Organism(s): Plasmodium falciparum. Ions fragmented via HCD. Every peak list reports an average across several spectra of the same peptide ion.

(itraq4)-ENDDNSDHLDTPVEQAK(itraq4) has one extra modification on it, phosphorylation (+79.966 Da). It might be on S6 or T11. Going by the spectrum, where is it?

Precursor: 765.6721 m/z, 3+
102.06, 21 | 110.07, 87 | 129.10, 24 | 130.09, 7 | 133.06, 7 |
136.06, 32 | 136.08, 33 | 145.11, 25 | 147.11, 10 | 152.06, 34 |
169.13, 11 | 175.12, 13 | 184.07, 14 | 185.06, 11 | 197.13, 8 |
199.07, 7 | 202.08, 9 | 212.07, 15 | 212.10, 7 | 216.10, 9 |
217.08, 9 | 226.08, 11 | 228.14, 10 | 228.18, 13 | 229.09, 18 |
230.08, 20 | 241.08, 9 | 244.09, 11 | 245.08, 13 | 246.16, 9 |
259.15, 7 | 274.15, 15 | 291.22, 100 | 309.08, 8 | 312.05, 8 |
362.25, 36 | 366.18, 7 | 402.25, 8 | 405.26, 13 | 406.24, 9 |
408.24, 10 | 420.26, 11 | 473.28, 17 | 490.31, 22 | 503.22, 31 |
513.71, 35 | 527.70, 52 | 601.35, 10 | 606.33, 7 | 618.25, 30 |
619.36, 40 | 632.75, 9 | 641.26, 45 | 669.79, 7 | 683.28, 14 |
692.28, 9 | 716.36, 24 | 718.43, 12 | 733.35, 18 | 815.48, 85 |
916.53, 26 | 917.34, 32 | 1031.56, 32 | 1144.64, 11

Looking at y7 at 916.53, y8 at 1031.56 and y9 at 1144.64, the match is with S6, not with T11. The site is S6, and the peptide is written (itraq4)-ENDDNS(ph)DHLDTPVEQAK(itraq4).

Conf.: 0.99
Peak annotations: 291.22: y1, 362.25: y2, 490.31: y3, 619.36: y4, 718.43: y5, 815.48: y6, 408.24: y6^2, 916.53: y7, 1031.56: y8, 1144.64: y9, 274.15: b1, 503.22: b3, 618.25: b4, 473.28: y3-NH3, 601.35: y4-H2O, 641.26: b10-H3PO4^2, 246.16: a1, 169.13: int(PV-CO), 197.13: int(PV), 199.07: int(DT-H2O), 202.08: int(ND-CO), 217.08: int(DT), 230.08: int(ND), 366.18: int(DHL), 102.06: imm(E), 110.07: imm(H), 145.11: intact tag